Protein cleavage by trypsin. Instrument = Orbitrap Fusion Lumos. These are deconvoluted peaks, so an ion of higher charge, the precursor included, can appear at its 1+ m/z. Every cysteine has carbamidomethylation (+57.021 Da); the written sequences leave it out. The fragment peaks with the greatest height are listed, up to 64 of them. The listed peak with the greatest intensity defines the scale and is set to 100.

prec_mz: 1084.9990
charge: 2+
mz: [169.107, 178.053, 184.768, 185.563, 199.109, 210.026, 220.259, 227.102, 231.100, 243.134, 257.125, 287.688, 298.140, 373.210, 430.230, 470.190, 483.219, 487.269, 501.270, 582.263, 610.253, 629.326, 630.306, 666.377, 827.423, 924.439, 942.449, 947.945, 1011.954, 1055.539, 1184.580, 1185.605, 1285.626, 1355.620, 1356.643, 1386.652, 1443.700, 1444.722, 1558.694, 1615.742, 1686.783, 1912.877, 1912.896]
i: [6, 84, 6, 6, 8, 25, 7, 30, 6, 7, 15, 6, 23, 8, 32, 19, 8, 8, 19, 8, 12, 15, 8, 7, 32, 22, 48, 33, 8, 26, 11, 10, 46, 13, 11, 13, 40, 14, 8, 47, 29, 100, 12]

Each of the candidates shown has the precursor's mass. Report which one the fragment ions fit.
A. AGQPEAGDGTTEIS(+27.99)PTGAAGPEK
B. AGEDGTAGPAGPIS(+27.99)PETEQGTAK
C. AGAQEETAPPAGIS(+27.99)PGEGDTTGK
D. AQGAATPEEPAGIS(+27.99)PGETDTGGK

A (AGQPEAGDGTTEIS(+27.99)PTGAAGPEK). How many b and y ions does each candidate match? 15 for A, 1 for B, 0 for C and 2 for D.

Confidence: 90%
Peak assignments:
- internal-PT, 199.109
- internal-PE, 227.102
- internal-TE, 231.100
- internal-EI, 243.134
- b3, 257.125
- internal-PEA, 298.140
- y3, 373.210
- y4, 430.230
- internal-PEAGD, 470.190
- b5, 483.219
- y5, 501.270
- y7, 629.326
- y9, 827.423
- y10-H2O, 924.439
- y10, 942.449
- y20-H2O++, 947.945
- y21-H2O++, 1011.954
- y11, 1055.539
- y12, 1184.580
- y13, 1285.626
- y15, 1443.700
- y17, 1615.742
- y18, 1686.783
- y20, 1912.877